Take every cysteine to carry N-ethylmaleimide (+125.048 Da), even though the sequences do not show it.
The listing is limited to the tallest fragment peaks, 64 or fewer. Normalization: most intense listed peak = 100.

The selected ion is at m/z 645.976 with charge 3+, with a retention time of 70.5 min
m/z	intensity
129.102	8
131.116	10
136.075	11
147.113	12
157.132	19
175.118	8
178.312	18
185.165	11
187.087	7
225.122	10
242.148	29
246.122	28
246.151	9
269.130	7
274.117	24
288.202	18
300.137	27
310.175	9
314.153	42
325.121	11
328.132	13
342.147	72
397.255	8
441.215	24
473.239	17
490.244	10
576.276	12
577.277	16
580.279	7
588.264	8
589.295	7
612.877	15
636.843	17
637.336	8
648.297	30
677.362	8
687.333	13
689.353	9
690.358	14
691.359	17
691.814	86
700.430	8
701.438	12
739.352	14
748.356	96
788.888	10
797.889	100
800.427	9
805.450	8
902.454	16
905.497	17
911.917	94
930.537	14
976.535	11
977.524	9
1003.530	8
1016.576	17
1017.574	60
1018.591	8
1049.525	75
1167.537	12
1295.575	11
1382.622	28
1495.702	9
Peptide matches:
- ICVLSGADDHLVDYYK	99%
Modified residues: only the fixed ones | Explained intensity: 54% | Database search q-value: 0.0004
Annotation:
- 129.102: y1-18
- 136.075: imm(Y)
- 147.113: y1
- 300.137: internal CV-28
- 310.175: y2
- 314.153: a2
- 328.132: internal CV
- 342.147: b2
- 441.215: b3
- 473.239: y3
- 588.264: y4
- 648.297: y11(2+)
- 687.333: y5
- 691.814: y12(2+)
- 739.352: y13-18(2+)
- 748.356: y13(2+)
- 788.888: y14-18(2+)
- 797.889: y14(2+)
- 911.917: y15(2+)
- 1167.537: y9
- 1295.575: y11
- 1382.622: y12
- 1495.702: y13

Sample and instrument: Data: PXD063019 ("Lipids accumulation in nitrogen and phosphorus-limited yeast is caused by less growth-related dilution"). Species listed for the study: Yarrowia lipolytica and Rhodotorula toruloides. Sample conditions: strain: IFO0880; material: cells; method: label-free data-dependent acquisition, Orbitrap Fusion Lumos. Protease used: trypsin. MS2 fragmentation method: HCD.